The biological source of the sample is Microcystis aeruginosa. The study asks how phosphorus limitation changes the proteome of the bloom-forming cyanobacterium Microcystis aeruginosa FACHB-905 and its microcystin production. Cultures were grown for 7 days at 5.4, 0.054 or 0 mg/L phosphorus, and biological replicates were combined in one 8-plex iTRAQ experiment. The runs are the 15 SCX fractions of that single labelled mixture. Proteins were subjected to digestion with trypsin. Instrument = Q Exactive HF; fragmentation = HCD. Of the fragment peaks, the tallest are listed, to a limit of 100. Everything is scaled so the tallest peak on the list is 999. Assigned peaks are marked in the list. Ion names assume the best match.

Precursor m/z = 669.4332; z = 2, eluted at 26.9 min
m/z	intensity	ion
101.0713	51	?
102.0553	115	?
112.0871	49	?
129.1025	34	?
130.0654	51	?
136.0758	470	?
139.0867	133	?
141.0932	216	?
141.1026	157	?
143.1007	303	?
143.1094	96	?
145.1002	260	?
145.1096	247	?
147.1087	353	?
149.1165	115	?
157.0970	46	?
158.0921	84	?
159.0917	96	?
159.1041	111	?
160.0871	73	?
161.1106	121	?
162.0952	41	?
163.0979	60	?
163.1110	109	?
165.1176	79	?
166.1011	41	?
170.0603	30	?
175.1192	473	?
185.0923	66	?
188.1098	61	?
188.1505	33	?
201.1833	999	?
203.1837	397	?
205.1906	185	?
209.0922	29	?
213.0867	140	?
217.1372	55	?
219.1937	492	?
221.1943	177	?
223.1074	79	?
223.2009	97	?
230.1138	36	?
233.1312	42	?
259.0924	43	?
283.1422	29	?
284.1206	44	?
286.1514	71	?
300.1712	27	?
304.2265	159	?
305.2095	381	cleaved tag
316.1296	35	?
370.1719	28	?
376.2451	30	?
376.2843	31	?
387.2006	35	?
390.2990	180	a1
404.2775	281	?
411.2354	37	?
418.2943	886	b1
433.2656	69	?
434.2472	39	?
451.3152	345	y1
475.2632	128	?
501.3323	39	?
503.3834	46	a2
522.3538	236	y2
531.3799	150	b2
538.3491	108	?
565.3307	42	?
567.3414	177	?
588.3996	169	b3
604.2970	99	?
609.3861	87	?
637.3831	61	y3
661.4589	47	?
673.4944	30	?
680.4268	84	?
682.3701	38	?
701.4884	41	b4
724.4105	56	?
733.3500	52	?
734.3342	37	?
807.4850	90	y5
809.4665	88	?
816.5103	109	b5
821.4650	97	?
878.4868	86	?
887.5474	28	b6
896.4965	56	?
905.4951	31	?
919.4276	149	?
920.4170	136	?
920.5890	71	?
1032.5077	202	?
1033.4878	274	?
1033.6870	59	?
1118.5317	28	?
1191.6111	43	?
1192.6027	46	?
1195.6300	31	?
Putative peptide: (itraq8)-LLGIDAK(itraq8)
Probability: 0.95
Other candidates: none in contention
Modified residues: an iTRAQ 8-plex tag on the N-terminus and an iTRAQ 8-plex tag on K7
Formula: C47[13C]14H108N14[15N]2O16
Theoretical neutral mass: 1336.8540 Da
Precursor mass error: -1.6 ppm
Matched intensity: 21%
Cleavages seen: 6 of 6
Protein: Carboxysome assembly protein CcmM (ccmM, B0JVM0)
Species: Microcystis aeruginosa
Neutral mass: 1336.852 Da
Order not fixed by the main ion series: none